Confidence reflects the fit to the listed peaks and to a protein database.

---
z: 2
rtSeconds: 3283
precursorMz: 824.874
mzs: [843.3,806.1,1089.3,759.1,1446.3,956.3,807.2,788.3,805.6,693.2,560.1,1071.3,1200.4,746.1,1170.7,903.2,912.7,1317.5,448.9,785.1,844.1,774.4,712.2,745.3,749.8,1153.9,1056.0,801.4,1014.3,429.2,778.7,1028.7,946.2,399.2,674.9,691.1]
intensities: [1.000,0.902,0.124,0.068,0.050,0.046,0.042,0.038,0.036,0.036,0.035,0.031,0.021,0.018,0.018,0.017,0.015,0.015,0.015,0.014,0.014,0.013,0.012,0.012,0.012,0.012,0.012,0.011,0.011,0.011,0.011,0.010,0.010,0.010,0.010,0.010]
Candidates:
  DWFEDIPGEDLEAL	very high, 99%
Molecular formula: C75H105N15O27
Calculated mass: 1647.7304 Da
Matched intensity: 84%
Cleavages seen: 6 of 13
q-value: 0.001
Taxon: Halobacterium salinarum
Observed mass: 1647.733 Da
Assigned peaks:
m/z 843.3: y8
m/z 806.1: b6
m/z 1089.3: b9
m/z 1446.3: b12
m/z 956.3: y9
m/z 807.2: b6 13C
m/z 788.3: b6-H2O
m/z 693.2: b5
m/z 1200.4: y11
m/z 903.2: b7
m/z 844.1: y8 13C

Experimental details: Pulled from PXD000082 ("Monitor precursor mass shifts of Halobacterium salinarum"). Species listed for the study: Halobacterium salinarum and Homo sapiens. The study monitors systematic precursor mass shifts in high-resolution LC-MS/MS proteomics data, using tryptic digests of Halobacterium salinarum NRC-1 lysates, including a gas vesicle-depleted lysate, and human lung adenocarcinoma cell line lysates. This run is a gas vesicle-depleted lysate of H. salinarum NRC-1. Experimental condition: strain: NRC-1; material: gas vesicle-depleted cell lysate; medium: complex Halobacterium medium with trace metals (CM+). Proteins were proteolysed with trypsin. Fragmentation was carried out by CID, with LTQ Orbitrap as the instrument. MS2 resolution: low (0.5 m/z tolerance).